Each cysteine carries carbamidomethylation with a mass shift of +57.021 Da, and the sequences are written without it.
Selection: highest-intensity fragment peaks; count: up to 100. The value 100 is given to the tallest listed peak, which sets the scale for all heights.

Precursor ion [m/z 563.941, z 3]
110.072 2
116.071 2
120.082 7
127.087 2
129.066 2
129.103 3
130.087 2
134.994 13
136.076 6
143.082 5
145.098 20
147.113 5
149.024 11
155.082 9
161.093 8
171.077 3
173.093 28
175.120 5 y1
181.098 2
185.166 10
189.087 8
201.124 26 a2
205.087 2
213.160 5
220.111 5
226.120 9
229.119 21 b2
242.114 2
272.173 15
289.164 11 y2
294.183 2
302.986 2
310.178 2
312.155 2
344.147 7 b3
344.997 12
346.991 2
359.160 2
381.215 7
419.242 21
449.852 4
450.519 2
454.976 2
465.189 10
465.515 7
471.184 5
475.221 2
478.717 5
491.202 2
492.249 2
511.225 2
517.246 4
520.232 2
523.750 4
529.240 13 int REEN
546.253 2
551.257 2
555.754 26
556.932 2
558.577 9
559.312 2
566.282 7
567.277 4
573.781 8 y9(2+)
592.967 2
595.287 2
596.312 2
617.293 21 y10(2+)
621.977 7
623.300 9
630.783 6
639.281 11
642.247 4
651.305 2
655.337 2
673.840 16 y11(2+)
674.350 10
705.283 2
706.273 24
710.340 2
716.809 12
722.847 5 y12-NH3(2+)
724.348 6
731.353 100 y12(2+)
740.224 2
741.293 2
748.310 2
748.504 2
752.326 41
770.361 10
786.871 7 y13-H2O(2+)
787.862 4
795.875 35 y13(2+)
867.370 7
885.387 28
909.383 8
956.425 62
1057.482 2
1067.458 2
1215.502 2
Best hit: VEDLSLREENSENR (confidence 99%)
Modified residues: none; Theoretical neutral mass: 1688.7966 Da; Cleavages seen: 7 of 13; Species: Homo sapiens; Neutral mass: 1688.801 Da

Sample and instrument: Organism(s): Homo sapiens. The enzyme used for digestion was trypsin. Ions fragmented via HCD.